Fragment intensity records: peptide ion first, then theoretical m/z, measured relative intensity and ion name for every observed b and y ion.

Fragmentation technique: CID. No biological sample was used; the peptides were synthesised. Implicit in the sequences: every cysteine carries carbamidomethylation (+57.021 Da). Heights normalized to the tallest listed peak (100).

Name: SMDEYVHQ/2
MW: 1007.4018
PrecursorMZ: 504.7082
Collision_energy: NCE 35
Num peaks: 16
147.076 1 y1
219.080 23 b2
284.135 19 y2
334.107 10 b3
338.158 1 y5^2+
383.204 18 y3
395.672 10 y6^2+
431.674 2 b7^2+
461.192 5 y7^2+
463.149 10 b4
546.267 16 y4
626.213 6 b5
675.310 14 y5
725.281 12 b6
790.337 100 y6
862.340 4 b7

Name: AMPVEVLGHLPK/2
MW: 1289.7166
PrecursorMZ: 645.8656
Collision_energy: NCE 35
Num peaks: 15
244.166 3 y2
357.250 2 y3
494.309 1 y4
544.827 100 y10^2+
551.330 8 y5
610.347 2 y11^2+
627.317 3 b6
664.414 5 y6
740.401 2 b7
763.482 4 y7
892.525 7 y8
934.482 3 b9
991.594 1 y9
1047.566 6 b10
1088.646 9 y10

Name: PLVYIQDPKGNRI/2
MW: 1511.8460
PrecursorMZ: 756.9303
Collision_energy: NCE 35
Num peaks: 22
310.213 7 b3
402.246 1 y3
459.267 7 y4
473.276 12 b4
520.796 2 y9^2+
527.800 4 b9^2+
586.360 11 b5
587.362 5 y5
602.328 12 y10^2+
651.862 26 y11^2+
684.415 100 y6
691.383 19 b12^2+
708.404 15 y12^2+
714.419 8 b6
799.442 14 y7
829.445 50 b7
927.501 19 y8
1040.585 14 y9
1054.593 2 b9
1111.615 2 b10
1203.648 15 y10
1302.716 4 y11

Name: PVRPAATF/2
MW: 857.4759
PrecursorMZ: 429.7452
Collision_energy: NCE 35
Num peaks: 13
166.086 44 y1
197.128 5 b2
267.134 38 y2
296.682 7 b6^2+
338.171 14 y3
347.206 100 b7^2+
353.230 35 b3
506.261 26 y5
521.319 11 b5
592.357 68 b6
662.362 19 y6
693.404 89 b7
761.430 4 y7

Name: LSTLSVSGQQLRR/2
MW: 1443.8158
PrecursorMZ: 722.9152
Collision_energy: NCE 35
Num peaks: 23
302.171 10 b3
331.220 7 y2
379.225 10 y6^2+
415.255 3 b4
422.741 10 y7^2+
444.304 17 y3
472.275 17 y8^2+
502.287 50 b5
515.791 23 y9^2+
572.363 43 y4
601.356 20 b6
622.857 30 y11^2+
635.859 10 b12^2+
666.373 33 y12^2+
688.388 23 b7
700.421 83 y5
757.443 13 y6
844.475 23 y7
873.468 7 b9
943.543 13 y8
1030.575 20 y9
1244.707 3 y11
1270.711 100 b12

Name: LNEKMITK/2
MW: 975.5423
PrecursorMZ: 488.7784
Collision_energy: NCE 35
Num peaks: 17
147.113 7 y1
228.134 28 b2
243.140 2 b4^2+
248.160 25 y2
310.694 2 y5^2+
357.177 16 b3
361.245 14 y3
375.215 4 y6^2+
415.726 3 b7^2+
432.236 97 y7^2+
492.285 4 y4
616.312 14 b5
620.380 52 y5
729.396 34 b6
749.423 100 y6
830.444 36 b7
863.466 21 y7

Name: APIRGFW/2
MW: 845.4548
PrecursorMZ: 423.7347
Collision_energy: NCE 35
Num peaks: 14
169.097 4 b2
205.097 19 y1
282.181 1 b3
321.690 2 b6^2+
339.690 2 y5^2+
352.166 2 y2
388.216 100 y6^2+
409.187 3 y3
438.282 6 b4
495.304 2 b5
565.288 7 y4
642.372 43 b6
678.372 22 y5
775.425 5 y6

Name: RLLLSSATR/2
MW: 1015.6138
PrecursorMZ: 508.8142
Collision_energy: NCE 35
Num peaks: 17
175.119 41 y1
270.192 9 b2
276.167 5 y2
317.680 3 y6^2+
347.204 6 y3
383.277 12 b3
421.758 5 b8^2+
434.236 7 y4
496.361 23 b4
521.268 22 y5
583.393 16 b5
634.352 32 y6
670.425 22 b6
741.462 66 b7
747.436 61 y7
842.509 74 b8
860.520 100 y8